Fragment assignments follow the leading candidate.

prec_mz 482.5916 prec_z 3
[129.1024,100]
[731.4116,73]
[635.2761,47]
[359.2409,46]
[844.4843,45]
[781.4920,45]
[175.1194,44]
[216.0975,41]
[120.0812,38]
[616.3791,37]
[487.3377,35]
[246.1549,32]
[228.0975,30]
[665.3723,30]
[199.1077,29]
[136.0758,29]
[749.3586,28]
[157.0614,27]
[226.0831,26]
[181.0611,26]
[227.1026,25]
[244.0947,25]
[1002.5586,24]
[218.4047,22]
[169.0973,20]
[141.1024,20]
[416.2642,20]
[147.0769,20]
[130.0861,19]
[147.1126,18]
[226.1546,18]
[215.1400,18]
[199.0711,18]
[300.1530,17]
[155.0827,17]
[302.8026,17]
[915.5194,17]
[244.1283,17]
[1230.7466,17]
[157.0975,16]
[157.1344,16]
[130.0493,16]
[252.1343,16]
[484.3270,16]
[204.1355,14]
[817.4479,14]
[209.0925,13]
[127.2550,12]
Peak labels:
* 175.12 = y1
* 216.10 = a2
* 226.08 = b2-H2O
* 244.09 = b2
* 246.15 = y2
* 359.24 = y3
* 487.34 = y4
* 616.38 = y5
* 731.41 = y6
* 844.48 = y7
* 915.52 = y8
* 1002.56 = y9
Peptide call: NELSSALDEKIAR
How sure: high
Not ruled out: none
Mods: none; Error: +0.6 ppm; Intensity explained: 34%; Bond coverage: 10 of 12; Termini: one end was not made by the enzyme; Order not fixed by the main ion series: N1-E2, L3-S4

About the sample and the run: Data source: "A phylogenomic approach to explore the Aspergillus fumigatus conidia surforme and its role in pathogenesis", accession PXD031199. Experimental condition: material: conidial surface peptides (trypsin shaving); medium: potato dextrose agar. The enzyme used for digestion was trypsin. Instrument of acquisition: Q Exactive HF.